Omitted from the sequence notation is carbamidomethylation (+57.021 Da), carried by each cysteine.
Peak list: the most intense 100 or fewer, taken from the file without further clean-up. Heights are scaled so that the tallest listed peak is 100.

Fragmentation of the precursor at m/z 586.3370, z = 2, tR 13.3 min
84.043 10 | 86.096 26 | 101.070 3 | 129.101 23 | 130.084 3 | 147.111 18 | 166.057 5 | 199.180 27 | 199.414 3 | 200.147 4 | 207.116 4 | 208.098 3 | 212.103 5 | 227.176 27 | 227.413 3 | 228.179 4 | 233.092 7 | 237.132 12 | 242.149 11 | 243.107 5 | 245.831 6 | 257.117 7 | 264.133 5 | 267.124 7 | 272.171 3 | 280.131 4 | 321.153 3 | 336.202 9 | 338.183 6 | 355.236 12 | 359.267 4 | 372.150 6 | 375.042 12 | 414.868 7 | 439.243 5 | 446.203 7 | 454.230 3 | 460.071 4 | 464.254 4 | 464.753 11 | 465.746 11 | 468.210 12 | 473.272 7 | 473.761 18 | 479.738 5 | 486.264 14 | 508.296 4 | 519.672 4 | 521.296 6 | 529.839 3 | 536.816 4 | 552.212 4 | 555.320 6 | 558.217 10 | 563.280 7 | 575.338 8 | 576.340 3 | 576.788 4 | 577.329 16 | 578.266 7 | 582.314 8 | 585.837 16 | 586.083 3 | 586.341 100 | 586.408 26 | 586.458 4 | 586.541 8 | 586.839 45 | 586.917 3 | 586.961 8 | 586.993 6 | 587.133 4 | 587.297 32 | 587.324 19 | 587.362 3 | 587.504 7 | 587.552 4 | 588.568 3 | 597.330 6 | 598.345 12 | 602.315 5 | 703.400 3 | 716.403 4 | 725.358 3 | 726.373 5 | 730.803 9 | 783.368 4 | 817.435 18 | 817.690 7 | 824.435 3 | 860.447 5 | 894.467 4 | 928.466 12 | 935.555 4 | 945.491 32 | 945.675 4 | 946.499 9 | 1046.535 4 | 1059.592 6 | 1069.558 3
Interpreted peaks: y1 +K (147.11); y3 +VL (359.27); y5 +ES (575.34); y6 +Q (703.40); y7 +N (817.44); y8 +Q (945.49); b2 +LI (227.18); b3 +Q (355.24); b5 +NQ (597.33); b6 +E (726.37); y1-H2O (129.10); y1-NH3 (130.08); y8-NH3 (928.47); y8-H2O^2+ (464.25); b8-H2O (894.47); a2 (199.18); prec-H2O^2+ (577.33); int(NQE) (372.15); imm(E-H2O) (84.04); imm(L/I) (86.10); imm(Q) (101.07); b2 13C (228.18); y5 13C (576.34); y8 13C (946.50)
Peptide call: LIQNQESVLK
Certainty: 99%
Chemical formula: C51H90N14O17; Error: -1.2 ppm; Matched intensity: 30%; Bond coverage: 7 of 9; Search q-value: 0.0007; Species: Equus caballus; Precursor neutral mass: 1170.659 Da; Stretches of unproven order: V8-L9

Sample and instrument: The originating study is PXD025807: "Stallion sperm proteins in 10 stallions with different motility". Biological source: Equus caballus. Recorded for this sample: material: spermatozoa; method: reversed-phase UHPLC, positive ESI, Q-TOF, auto MS/MS, label-free. The peptides result from digestion with trypsin. Method used for fragmentation: CID.